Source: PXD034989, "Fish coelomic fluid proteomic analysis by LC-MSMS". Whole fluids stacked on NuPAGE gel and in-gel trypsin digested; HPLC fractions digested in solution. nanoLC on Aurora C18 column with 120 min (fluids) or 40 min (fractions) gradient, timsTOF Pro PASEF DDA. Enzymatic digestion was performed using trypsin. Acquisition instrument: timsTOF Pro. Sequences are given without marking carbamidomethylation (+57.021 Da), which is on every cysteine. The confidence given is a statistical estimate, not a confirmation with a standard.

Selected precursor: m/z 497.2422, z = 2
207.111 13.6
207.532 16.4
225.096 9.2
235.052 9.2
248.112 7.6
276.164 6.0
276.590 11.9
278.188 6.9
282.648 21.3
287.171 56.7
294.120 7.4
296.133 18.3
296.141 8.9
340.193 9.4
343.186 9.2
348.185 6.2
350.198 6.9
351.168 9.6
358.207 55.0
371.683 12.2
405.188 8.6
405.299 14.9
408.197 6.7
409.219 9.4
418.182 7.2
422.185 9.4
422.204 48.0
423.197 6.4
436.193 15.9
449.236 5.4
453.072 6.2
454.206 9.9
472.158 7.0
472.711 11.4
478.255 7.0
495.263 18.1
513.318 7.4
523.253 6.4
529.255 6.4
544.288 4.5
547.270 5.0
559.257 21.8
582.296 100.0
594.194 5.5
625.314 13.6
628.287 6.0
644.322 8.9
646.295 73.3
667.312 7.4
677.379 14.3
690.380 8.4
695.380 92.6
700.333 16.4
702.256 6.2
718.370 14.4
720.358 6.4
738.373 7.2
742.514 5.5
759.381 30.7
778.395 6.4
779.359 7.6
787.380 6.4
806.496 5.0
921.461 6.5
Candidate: SFLSHAGM(+15.99)K, 0.99
Modifications: oxidation on M8 | Theoretical neutral mass: 992.4750 Da | Mass error: -5.1 ppm | Order taken from the database: S1-F2, M8-K9
Assignments: 351.168 y3; 422.204 y4; 559.257 y5; 646.295 y6; 759.381 y7; 348.185 b3; 700.333 b7; 287.171 y3-64; 358.207 y4-64; 405.188 y4-17; 495.263 y5-64; 582.296 y6-64; 628.287 y6-18; 695.380 y7-64; 371.683 y7-17^2; 625.314 b6-18; 207.111 a2; 296.133 int(SHA); 409.219 int(LSHA)